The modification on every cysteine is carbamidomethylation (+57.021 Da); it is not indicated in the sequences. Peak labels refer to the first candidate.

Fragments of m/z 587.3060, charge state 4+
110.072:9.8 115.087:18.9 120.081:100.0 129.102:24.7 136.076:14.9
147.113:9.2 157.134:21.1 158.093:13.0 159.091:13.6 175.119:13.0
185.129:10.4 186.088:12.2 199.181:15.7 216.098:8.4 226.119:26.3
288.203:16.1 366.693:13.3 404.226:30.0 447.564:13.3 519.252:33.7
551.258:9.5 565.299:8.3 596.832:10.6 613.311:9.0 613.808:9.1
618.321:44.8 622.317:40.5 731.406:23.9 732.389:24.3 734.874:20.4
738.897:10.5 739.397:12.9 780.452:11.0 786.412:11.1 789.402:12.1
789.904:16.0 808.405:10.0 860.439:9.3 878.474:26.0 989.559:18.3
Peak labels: 175.119 -> y1 | 404.226 -> y4 | 519.252 -> y5 | 618.321 -> y6 | 731.406 -> y7 | 878.474 -> y8 | 158.093 -> b2 2+ | 565.299 -> b9 2+ | 622.317 -> b10 2+ | 447.564 -> b11 3+ | 734.874 -> b12 2+ | 808.405 -> b13 2+ | 613.311 -> b10-H2O 2+ | 613.808 -> b10-NH3 2+ | 226.119 -> PQ internal | 120.081 -> imm F | 159.091 -> imm W
Proposed sequence: WKRPTELMSNPQFIVDGATR
Chance of being right: 99%
Not ruled out: -
Explained intensity: 58%; Bonds covered: 10 of 19; Source protein: Calpain-1 catalytic subunit (Capn1, O35350); Position in protein: 85-104; Order not shown by the fragments: W1-K2, R3-S9, G17-T19

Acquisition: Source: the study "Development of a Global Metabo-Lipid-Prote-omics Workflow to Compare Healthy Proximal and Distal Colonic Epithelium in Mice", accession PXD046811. The specimen is from Mus musculus. Recorded for this sample: genotype: wild type; health: healthy. Enzymatic digestion was performed using trypsin. Which instrument and fragmentation? Q Exactive HF-X and HCD.